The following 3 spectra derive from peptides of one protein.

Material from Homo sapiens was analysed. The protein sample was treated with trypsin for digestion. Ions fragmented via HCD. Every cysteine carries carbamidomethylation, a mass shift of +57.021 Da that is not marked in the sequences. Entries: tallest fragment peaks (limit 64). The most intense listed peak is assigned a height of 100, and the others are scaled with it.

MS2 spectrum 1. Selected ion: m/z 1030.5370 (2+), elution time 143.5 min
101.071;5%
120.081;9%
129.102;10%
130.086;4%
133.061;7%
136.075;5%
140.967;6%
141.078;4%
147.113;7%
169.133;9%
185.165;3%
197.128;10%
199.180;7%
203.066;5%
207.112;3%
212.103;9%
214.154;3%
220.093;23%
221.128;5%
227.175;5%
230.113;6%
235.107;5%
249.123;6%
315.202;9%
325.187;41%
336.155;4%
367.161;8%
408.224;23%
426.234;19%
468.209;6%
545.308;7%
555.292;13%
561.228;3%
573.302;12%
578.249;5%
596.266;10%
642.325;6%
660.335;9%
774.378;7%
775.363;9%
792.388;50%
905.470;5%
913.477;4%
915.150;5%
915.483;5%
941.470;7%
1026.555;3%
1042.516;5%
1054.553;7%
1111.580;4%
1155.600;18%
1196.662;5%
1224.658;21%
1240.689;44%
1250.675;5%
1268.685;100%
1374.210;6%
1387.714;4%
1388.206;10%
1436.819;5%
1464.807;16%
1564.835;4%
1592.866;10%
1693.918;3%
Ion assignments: y1 +N = 133.061, y2 +S = 220.093, y3 +F = 367.161, y4 +T = 468.209, y5 +Q = 596.266, y7 +PV = 792.388, y8 +I = 905.470, b2 +LL = 227.175, b8 = 941.470, b9 +I = 1054.553, b10 +T = 1155.600, b11 +I = 1268.685, b13 +PV = 1464.807, b14 +Q = 1592.866, b15 +T = 1693.918, y2-17 = 203.066, y7-18 = 774.378, y7-17 = 775.363, b11-18 = 1250.675, a2 = 199.180, a8 = 913.477, a9 = 1026.555, a11 = 1240.689, a13 = 1436.819, int. PV-28 = 169.133, int. PV = 197.128, int. FS-28 = 207.112, int. QT-18 = 212.103, int. TF-28 = 221.128, int. QT = 230.113, int. FS = 235.107, int. TF = 249.123, int. PVQ = 325.187, int. TFS = 336.155, int. PVQT = 426.234, int. PVQTF = 573.302, int. PVQTFS = 660.335, imm Q = 101.071, imm F = 120.081
Peptide candidates: {"LLEGEENRITIPVQTFSN": 0.99}

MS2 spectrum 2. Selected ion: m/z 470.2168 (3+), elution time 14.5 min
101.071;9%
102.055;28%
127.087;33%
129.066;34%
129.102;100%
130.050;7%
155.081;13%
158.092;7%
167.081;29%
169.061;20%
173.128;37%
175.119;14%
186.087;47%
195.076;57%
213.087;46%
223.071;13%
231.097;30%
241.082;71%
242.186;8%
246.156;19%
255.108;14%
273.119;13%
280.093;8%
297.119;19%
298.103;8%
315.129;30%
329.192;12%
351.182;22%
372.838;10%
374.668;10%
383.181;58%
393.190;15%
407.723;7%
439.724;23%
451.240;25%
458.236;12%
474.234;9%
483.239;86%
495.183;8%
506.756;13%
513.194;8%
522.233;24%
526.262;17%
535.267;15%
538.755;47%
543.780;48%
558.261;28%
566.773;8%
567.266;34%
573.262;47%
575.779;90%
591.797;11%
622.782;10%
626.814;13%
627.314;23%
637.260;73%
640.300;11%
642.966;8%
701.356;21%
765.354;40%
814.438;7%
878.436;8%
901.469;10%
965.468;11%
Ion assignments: y1 +R = 175.119, y2 +A = 246.156, y3 +M(+15.99) = 393.190, y4 +E = 522.233, y5 +D = 637.260, y6 +K = 765.354, y6^2 = 383.181, y7 +L = 878.436, y7^2 = 439.724, y8 +S = 965.468, y8^2 = 483.239, y10^2 +GQ = 575.779, y11^2 +E = 640.300, y1-17 = 158.092, y3-64 = 329.192, y4-64 = 458.236, y5-64 = 573.262, y6-64 = 701.356, y6-64^2 = 351.182, y6-17^2 = 374.668, y7-64 = 814.438, y7-64^2 = 407.723, y8-64 = 901.469, y8-64^2 = 451.240, y8-18^2 = 474.234, y9-17^2 = 538.755, y10-64^2 = 543.780, y10-18^2 = 566.773, y10-17^2 = 567.266, b2-18 = 241.082, b3-18 = 298.103, b5-18 = 513.194, a1 = 102.055, a2 = 231.097, int. GQ = 186.087, int. LK = 242.186, int. GQS-18 = 255.108, int. GQS = 273.119, int. EGQ-18 = 297.119, int. EGQ = 315.129, imm Q = 101.071
Peptide candidates: {"EEGQSLKDEM(+15.99)AR": 0.99}

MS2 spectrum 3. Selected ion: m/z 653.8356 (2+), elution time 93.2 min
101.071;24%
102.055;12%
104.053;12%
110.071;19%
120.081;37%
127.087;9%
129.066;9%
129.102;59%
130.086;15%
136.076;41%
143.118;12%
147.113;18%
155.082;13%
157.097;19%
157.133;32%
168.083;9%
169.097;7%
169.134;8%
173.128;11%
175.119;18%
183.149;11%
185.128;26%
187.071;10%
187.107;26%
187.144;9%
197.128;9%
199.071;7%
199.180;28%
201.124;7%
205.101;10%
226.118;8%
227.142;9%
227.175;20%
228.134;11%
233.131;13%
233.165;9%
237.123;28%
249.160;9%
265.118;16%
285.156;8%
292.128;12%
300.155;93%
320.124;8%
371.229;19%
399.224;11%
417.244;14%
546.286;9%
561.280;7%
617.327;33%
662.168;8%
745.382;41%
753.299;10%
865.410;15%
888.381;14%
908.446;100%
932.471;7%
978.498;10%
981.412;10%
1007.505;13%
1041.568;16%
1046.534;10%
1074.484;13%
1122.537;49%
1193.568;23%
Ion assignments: y3 +LRE = 417.244, y4 +E = 546.286, y5 +A = 617.327, y6 +Q = 745.382, y7 +Y = 908.446, y8 +V = 1007.505, y9 +D = 1122.537, y10 +A = 1193.568, b2 +LA = 185.128, b3 +D = 300.155, b4 +V = 399.224, a2 = 157.133, a4 = 371.229, int. AD = 187.071, int. YQ = 292.128, imm Q = 101.071, imm E = 102.055, imm Y = 136.076
Peptide candidates: {"LADVYQAELRE": 0.99}

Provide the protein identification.
Glial fibrillary acidic protein (GFAP, P14136).

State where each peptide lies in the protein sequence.
LADVYQAELRE (112-122), EEGQSLKDEMAR (333-344), LLEGEENRITIPVQTFSN (369-386).

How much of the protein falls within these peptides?
9%, that is 41 of 432 residues.